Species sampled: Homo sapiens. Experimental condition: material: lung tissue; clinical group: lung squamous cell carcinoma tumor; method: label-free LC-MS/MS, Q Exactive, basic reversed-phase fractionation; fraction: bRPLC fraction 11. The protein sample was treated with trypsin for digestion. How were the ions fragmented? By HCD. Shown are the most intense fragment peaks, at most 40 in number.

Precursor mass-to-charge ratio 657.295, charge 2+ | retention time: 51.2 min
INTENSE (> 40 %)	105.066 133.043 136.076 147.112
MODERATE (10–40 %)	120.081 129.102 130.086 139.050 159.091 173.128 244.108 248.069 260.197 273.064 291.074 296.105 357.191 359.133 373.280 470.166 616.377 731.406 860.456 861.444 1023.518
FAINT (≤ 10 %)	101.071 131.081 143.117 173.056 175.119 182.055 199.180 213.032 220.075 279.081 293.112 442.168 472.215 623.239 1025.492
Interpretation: [+43.0058]-SC[+57.0215]YEDGWLIK (0.99)
PTMs: carbamylation on the N-terminus and carbamidomethylation on C2
Chemical formula: C58H84N14O19S
Calculated mass: 1312.5758 Da
Matched intensity: 69%
Bonds covered: 7 of 9
From protein: Glycine cleavage system H protein, mitochondrial (GCSH, P23434)
Position in protein: 137-146
Neutral mass: 1312.575 Da
Labelled peaks: [(147.11, "y1"), (260.20, "y2"), (373.28, "y3"), (616.38, "y5"), (731.41, "y6"), (860.46, "y7"), (1023.52, "y8"), (291.07, "b2"), (129.10, "y1-H2O"), (130.09, "y1-NH3"), (273.06, "b2-H2O"), (173.06, "internal-DG"), (244.11, "internal-GW"), (293.11, "internal-YE"), (357.19, "internal-GWL"), (359.13, "internal-DGW"), (472.22, "internal-DGWL"), (133.04, "imm(C(cam))"), (136.08, "imm(Y)"), (159.09, "imm(W)")]